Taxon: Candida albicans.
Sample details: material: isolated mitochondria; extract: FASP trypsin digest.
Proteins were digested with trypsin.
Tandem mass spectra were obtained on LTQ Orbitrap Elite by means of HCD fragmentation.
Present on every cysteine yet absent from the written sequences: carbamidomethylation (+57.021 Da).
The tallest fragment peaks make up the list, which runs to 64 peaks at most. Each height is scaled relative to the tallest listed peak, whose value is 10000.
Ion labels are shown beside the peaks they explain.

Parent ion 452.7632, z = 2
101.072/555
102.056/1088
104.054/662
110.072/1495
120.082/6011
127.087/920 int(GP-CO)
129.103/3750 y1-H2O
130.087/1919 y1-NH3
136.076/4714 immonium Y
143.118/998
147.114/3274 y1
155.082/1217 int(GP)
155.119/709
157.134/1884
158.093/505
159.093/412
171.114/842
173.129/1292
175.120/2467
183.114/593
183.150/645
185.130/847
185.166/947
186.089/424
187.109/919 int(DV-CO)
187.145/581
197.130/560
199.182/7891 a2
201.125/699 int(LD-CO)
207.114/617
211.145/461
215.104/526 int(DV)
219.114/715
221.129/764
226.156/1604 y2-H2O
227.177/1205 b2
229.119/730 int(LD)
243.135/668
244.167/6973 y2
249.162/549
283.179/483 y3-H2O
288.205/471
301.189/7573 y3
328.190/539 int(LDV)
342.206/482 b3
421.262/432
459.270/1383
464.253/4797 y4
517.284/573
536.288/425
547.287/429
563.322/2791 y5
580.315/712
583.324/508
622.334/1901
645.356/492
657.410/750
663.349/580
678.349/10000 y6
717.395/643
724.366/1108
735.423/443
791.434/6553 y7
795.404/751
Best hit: ILDVYGPK
Confidence in the match: 0.99
Could also be: -
Molecular formula: C43H69N9O12
Precursor mass error: +5.8 ppm
Bond coverage: 7 of 7
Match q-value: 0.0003
Source protein: Protein FMP42 (CAALFM_C503470CA, A0A1D8PNP7)
Taxon: Candida albicans